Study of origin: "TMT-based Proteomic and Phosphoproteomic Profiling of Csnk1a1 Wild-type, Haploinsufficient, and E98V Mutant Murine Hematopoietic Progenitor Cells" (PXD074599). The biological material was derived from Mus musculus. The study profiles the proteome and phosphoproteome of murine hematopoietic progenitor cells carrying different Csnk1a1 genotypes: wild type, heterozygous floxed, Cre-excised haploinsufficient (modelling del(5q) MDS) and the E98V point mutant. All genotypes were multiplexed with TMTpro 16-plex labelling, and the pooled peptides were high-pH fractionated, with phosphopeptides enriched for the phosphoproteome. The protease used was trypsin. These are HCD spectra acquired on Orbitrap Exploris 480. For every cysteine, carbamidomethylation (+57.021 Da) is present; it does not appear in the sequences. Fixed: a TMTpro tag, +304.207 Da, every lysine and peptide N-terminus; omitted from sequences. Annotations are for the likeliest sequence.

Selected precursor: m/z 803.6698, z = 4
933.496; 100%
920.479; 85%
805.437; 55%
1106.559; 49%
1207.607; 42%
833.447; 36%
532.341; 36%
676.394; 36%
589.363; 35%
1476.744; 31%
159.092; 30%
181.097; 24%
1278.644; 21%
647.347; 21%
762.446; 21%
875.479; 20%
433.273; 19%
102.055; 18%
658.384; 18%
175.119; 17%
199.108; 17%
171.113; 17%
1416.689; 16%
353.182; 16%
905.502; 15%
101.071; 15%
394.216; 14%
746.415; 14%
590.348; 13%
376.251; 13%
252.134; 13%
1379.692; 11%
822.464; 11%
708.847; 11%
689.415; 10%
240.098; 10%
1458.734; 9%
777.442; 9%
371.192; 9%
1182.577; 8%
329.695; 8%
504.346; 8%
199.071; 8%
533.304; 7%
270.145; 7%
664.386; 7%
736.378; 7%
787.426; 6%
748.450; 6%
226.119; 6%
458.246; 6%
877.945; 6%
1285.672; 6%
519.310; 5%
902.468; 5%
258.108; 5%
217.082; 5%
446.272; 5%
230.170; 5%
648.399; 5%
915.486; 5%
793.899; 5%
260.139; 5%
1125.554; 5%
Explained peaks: [(175.119, "y1 +R"), (1125.554, "y10"), (1182.577, "y11 +G"), (1416.689, "y13 +PH"), (708.847, "y13++"), (793.899, "y15++ +GI"), (877.945, "y17++ +PA"), (519.310, "b2 +VD"), (590.348, "b3 +A"), (689.415, "b4 +V"), (875.479, "b6 +AD"), (101.071, "imm(Q)")]
Peptide matches:
1) VDAVADLSPTPSPAGIPHGPQAAGNHFQR (90%)
Mods: only the fixed ones | Molecular formula: C135[13C]7H220N40[15N]2O43 | Calculated mass: 3210.6495 Da | Precursor mass error: +0.2 ppm | Cleavages seen: 10 of 28 | Protein: AT-rich interactive domain-containing protein 2 (Arid2, E9Q7E2) | Residues: 624-652 | Taxon: Mus musculus | Neutral mass: 3210.650 Da | Order not shown by the fragments: V1-D2, A5-D6, L7-S12, P13-A14, G15-I16, P17-H18, P20-Q28